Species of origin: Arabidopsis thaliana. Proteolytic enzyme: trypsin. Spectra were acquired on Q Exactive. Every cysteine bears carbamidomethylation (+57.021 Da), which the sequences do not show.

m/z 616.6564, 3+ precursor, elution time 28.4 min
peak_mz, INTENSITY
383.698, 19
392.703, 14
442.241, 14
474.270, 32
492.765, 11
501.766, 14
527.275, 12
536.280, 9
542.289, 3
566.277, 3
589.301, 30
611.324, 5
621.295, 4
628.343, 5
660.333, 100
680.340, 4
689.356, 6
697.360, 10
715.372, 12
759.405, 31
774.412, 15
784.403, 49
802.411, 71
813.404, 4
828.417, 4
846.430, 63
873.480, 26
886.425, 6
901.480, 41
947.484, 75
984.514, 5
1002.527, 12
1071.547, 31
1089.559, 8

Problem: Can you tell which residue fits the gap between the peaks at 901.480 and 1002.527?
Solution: Measured gap 101.047 versus residue mass 101.048: a match to threonine (T).

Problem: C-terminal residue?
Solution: Arginine, R.

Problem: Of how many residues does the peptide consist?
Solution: 18 residues.

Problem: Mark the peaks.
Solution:
474.270 y4
589.301 y5
660.333 y6
759.405 y7
846.430 y8
947.484 y9
628.343 b6
715.372 b7
802.411 b8
901.480 b9
1002.527 b10
501.766 b10 2+
1089.559 b11
828.417 y8-H2O
611.324 b6-NH3
697.360 b7-H2O
784.403 b8-H2O
392.703 b8-H2O 2+
442.241 b9-H2O 2+
984.514 b10-H2O
492.765 b10-H2O 2+
1071.547 b11-H2O
536.280 b11-H2O 2+
774.412 a8
873.480 a9

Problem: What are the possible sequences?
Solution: RPLSSSSSVTSVADEGIR, 0.99

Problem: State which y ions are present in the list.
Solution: y4, y5, y6, y7, y8 and y9.